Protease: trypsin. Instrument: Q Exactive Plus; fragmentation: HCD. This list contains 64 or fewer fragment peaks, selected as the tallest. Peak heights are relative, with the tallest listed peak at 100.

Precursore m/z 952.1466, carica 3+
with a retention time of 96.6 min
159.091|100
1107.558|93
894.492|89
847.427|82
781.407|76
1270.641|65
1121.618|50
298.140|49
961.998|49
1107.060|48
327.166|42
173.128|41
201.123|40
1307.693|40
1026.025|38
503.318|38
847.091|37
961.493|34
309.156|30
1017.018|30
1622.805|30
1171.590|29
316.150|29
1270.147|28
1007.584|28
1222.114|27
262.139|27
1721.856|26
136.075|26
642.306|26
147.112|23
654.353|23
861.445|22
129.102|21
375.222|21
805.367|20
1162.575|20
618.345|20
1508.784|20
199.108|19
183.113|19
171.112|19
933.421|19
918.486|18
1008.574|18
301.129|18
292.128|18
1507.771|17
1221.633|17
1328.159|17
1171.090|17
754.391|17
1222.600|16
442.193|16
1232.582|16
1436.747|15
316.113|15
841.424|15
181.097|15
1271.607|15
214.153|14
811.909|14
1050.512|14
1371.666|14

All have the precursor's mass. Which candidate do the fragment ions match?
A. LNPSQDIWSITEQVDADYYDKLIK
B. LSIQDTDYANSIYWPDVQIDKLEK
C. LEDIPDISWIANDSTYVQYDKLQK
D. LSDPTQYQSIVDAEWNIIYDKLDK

Answer: D
Match counts for b and y ions: 2 for A, 2 for B, 1 for C and 27 for D.

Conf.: very high, 99%
Peaks accounted for: 129.10 = y1-H2O | 136.08 = imm(Y) | 147.11 = y1 | 159.09 = imm(W) | 171.11 = PT-CO internal | 173.13 = a2 | 181.10 = PT-H2O internal | 183.11 = b2-H2O | 199.11 = PT internal | 201.12 = b2 | 262.14 = y2 | 292.13 = QY internal | 298.14 = b3-H2O | 301.13 = WN internal | 309.16 = PTQ-H2O internal | 316.11 = DAE internal | 316.15 = b3 | 327.17 = PTQ internal | 375.22 = y3 | 442.19 = DPTQ internal | 503.32 = y4 | 618.35 = y5 | 642.31 = b6 | 654.35 = y10 2+ | 754.39 = y12 2+ | 781.41 = y6 | 805.37 = b7 | 811.91 = y13 2+ | 847.09 = y21 3+ | 847.43 = y21 3+ 13C | 861.45 = y14 2+ | 894.49 = y7 | 933.42 = b8 | 961.49 = y16 2+ | 962.00 = y16 2+ 13C | 1007.58 = y8 | 1017.02 = y17-NH3 2+ | 1107.06 = y18 2+ | 1107.56 = y18 2+ 13C | 1121.62 = y9 | 1162.58 = y19-NH3 2+ | 1171.09 = y19 2+ | 1171.59 = y19 2+ 13C | 1270.15 = y21 2+ | 1270.64 = y21 2+ 13C | 1307.69 = y10 | 1436.75 = y11 | 1507.77 = y12 | 1508.78 = y12 13C | 1622.81 = y13 | 1721.86 = y14